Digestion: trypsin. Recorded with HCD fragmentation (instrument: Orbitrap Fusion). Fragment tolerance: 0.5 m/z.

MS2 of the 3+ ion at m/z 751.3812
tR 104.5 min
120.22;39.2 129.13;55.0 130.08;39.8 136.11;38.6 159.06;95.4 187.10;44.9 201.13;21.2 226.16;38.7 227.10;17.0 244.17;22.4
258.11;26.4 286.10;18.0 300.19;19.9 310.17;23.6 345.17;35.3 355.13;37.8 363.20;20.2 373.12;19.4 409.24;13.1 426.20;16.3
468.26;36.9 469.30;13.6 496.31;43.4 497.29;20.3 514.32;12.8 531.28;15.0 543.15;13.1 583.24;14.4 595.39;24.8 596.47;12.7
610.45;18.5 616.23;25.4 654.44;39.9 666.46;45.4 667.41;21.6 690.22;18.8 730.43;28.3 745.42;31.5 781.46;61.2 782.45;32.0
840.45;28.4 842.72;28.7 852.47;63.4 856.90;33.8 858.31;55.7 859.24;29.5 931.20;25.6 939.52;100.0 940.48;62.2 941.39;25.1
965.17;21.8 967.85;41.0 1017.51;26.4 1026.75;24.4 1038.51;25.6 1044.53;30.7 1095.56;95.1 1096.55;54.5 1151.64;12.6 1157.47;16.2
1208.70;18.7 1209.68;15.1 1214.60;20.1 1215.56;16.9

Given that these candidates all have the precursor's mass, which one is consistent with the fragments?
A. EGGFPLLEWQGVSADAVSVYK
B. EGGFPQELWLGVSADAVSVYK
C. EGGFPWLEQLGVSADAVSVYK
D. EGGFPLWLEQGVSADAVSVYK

Chosen: B (EGGFPQELWLGVSADAVSVYK).

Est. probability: 99%
Marked peaks: y2+ (310.17) | y3+ (409.24) | y4+ (496.31) | y5+ (595.39) | y6+ (666.46) | y7+ (781.46) | y8+ (852.47) | y9+ (939.52) | y10+ (1038.51) | y11+ (1095.56) | y12+ (1208.70) | b2+ (187.10) | b3+ (244.17) | b6+ (616.23) | b8+ (858.31) | b9+ (1044.53) | b10+ (1157.47) | b11+ (1214.60) | y1-H2O+ (129.13) | b3-H2O+ (226.16) | b8-H2O+ (840.45) | a4+ (363.20) | b4-H2O+ or b7++ (373.12) | imm F (120.22) | imm Y (136.11) | imm W (159.06) | y5+ 13C (596.47) | y6+ 13C (667.41) | y7+ 13C (782.45) | b8+ 13C (859.24) | y9+ 13C (940.48) | y11+ 13C (1096.55) | y12+ 13C (1209.68) | b11+ 13C (1215.56)